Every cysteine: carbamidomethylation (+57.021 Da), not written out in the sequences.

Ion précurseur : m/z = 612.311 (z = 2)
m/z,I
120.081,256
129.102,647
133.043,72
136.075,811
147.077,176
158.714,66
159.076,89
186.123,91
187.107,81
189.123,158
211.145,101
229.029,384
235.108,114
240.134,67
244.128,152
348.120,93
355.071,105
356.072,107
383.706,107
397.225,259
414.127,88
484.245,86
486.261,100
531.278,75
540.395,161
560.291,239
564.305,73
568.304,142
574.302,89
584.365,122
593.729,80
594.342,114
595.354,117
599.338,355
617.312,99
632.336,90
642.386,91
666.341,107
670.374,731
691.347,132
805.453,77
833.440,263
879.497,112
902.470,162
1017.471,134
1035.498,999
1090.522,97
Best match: KEVEIAYSDVA (99%)
Mods: none | Chemical formula: C54H86N12O20 | Explained intensity: 42% | Source protein: Chloride intracellular channel protein 4 (CLIC4, Q9Y696) | Residues: 238-248 | Observed mass: 1222.607 Da
Matched peaks:
ion	m/z
Y immonium	136.08
y2	189.12
internal AY	235.11
b2-H2O	240.13
b5	599.34
a6	642.39
b6	670.37
b7	833.44
b8-H2O	902.47
b9	1035.50

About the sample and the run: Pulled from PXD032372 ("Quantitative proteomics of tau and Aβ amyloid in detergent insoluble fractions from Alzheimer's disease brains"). This sample is of Homo sapiens origin. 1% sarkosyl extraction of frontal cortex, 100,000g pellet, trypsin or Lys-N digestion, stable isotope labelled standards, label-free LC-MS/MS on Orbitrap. The protease used was Lys-N. The measurements used Orbitrap Eclipse as the mass spectrometer and HCD for fragmentation.